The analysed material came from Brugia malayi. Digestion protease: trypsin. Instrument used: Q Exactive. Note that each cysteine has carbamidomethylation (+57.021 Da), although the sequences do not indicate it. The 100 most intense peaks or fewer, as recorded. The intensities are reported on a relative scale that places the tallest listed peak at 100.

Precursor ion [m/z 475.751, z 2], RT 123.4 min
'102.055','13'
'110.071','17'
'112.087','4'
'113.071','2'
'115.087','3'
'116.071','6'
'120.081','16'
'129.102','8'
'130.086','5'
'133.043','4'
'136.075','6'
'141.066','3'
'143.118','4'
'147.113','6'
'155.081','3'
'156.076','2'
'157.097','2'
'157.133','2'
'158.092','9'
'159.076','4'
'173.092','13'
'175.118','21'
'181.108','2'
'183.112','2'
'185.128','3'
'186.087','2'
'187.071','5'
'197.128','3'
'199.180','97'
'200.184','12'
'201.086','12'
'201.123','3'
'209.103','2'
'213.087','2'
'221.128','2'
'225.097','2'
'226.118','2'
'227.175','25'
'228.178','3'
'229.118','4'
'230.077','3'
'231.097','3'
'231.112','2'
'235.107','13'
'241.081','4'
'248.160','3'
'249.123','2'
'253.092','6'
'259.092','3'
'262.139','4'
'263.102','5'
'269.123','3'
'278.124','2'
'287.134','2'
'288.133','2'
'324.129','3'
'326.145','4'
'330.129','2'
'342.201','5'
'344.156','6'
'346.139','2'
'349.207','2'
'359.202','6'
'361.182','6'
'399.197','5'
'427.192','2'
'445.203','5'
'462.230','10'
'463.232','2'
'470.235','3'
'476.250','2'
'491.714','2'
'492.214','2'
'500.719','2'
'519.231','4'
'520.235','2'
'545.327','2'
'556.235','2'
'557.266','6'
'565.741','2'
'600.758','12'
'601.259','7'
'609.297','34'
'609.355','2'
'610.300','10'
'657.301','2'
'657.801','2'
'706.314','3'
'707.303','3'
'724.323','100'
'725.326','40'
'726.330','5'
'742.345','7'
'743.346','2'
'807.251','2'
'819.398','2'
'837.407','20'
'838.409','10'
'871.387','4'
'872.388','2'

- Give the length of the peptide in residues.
  Number of residues: 8.

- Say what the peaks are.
  175.118,y1
361.182,y3
462.230,y4
609.297,y5
724.323,y6
837.407,y7
227.175,b2
342.201,b3
158.092,y1-NH3
287.134,y2-NH3
344.156,y3-NH3
445.203,y4-NH3
706.314,y6-H2O
707.303,y6-NH3
819.398,y7-H2O
199.180,a2
141.066,TG-H2O internal
159.076,TG internal
187.071,GE internal
201.123,ID-CO internal
221.128,FT-CO internal
229.118,ID internal
231.112,FT-H2O internal
235.107,DF-CO internal
249.123,FT internal
263.102,DF internal
102.055,imm. E
112.087,imm. R-NH3
120.081,imm. F
200.184,a2+i
228.178,b2+i
463.232,y4+i
610.300,y5+i
725.326,y6+i
726.330,y6+2i
838.409,y7+i

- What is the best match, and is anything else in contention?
  #1 IIDFTGER - 0.99
Likely interfering peptide: LIAEEEGQSAHDK (3+), giving y1 147.113, y2 262.139, y3 399.197, y4 470.235, y5 557.266, y7 742.345, y8 871.387